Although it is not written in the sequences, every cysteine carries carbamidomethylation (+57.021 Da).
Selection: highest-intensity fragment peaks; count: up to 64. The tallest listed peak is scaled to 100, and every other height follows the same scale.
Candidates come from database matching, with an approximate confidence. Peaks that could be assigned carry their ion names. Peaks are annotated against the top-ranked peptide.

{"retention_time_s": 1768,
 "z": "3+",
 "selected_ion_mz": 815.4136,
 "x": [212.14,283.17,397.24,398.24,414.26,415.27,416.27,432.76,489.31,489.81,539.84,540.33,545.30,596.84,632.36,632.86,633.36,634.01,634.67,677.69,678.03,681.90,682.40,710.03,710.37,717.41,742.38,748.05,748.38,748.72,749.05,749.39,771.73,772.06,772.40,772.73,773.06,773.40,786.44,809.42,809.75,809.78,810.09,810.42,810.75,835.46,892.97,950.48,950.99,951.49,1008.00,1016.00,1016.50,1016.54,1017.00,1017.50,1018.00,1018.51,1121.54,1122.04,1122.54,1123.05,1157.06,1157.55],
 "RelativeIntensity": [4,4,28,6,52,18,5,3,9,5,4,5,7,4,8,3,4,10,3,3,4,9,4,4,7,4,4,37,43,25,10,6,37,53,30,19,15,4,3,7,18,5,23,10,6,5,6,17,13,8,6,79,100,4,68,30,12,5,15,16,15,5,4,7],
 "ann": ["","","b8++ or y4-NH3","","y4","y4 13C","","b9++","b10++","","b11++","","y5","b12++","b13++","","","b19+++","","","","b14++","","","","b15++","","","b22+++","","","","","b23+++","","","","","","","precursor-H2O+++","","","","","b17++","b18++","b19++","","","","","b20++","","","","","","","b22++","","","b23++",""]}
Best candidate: GHGKKVADALTNAVAHVDDMPNAL
How sure: 0.99
Could also be: none found
Modifications: none; Error: -3.6 ppm; Bonds covered: 13 of 23; Protein: Hemoglobin subunit alpha (HBA1, P69905); Location: 58-81; Protein's organism: Homo sapiens; Observed mass: 2443.219 Da; Cleavage: one end was not made by the enzyme

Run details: This one is from Homo sapiens. Proteogenomic atlas of the healthy human neural retina, combining long-read RNA sequencing, whole-genome sequencing and shotgun proteomics to find novel transcript and protein isoforms. Neural retina from three donors without visual impairment was digested with several proteases to maximise coverage and searched against a custom database of predicted novel open reading frames. Retina homogenised, reduced/alkylated, in-solution digestion with trypsin, chymotrypsin or LysC+AspN; Evosep One C18 (30 samples/day), timsTOF Pro 2, positive mode dda-PASEF. The sample: material: neural retina; clinical group: healthy (no visual impairment). The protease used was chymotrypsin. Mass spectrometer: timsTOF Pro 2. Fragment masses are of low resolution, good to about 0.5 m/z.